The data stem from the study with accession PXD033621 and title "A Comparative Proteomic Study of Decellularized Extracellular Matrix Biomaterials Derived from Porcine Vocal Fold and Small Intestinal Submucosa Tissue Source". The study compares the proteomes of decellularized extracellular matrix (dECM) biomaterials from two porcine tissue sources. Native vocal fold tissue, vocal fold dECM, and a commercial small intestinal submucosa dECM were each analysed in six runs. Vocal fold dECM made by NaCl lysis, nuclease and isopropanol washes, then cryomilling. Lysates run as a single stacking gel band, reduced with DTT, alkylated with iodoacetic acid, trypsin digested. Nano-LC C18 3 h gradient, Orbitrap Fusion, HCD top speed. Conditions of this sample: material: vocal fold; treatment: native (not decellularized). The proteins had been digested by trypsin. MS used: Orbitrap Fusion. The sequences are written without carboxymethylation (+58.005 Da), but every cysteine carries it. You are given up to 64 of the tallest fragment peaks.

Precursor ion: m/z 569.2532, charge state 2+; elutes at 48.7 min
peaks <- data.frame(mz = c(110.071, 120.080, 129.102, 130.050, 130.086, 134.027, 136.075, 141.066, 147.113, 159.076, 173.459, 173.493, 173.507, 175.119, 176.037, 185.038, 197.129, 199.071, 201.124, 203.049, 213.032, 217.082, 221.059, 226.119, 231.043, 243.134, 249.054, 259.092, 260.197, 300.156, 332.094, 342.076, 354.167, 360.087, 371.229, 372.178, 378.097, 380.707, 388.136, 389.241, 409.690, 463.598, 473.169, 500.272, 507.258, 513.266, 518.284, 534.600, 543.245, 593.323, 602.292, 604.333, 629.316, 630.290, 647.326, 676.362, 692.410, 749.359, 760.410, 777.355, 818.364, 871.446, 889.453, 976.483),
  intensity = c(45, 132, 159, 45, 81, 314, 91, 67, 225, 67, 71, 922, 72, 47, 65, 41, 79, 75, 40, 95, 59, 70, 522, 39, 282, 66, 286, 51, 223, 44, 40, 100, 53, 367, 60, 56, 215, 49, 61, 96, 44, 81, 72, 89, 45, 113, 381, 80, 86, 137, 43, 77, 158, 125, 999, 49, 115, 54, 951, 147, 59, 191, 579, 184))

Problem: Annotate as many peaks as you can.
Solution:
m/z 147.113: y1
m/z 260.197: y2
m/z 389.241: y3
m/z 518.284: y4
m/z 647.326: y5
m/z 760.410: y6
m/z 380.707: y6++
m/z 889.453: y7
m/z 976.483: y8
m/z 249.054: b2
m/z 378.097: b3
m/z 129.102: y1-H2O
m/z 130.086: y1-NH3
m/z 371.229: y3-H2O
m/z 500.272: y4-H2O
m/z 629.316: y5-H2O
m/z 871.446: y7-H2O
m/z 231.043: b2-H2O
m/z 360.087: b3-H2O
m/z 473.169: b4-H2O
m/z 134.027: a1
m/z 221.059: a2
m/z 199.071: int(SE-H2O)
m/z 217.082: int(SE)
m/z 243.134: int(EL)
m/z 259.092: int(EE)
m/z 354.167: int(ELE-H2O)
m/z 372.178: int(ELE)
m/z 388.136: int(EEE)

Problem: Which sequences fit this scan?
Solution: CSELEEELK
Confidence: confident, 99%
Could also be: none close

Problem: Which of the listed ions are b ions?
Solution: b2 and b3.

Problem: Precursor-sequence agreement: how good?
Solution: Taking 569.2526 as the calculated m/z, the error equals +1.0 ppm.

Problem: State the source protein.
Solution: Tropomyosin alpha-3 chain isoform Tpm3.3cy (A0A480SLY1), residues 154 to 162; number of other genes with the same peptide: 1.

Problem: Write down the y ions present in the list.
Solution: y1, y2, y3, y4, y5, y6, y7 and y8.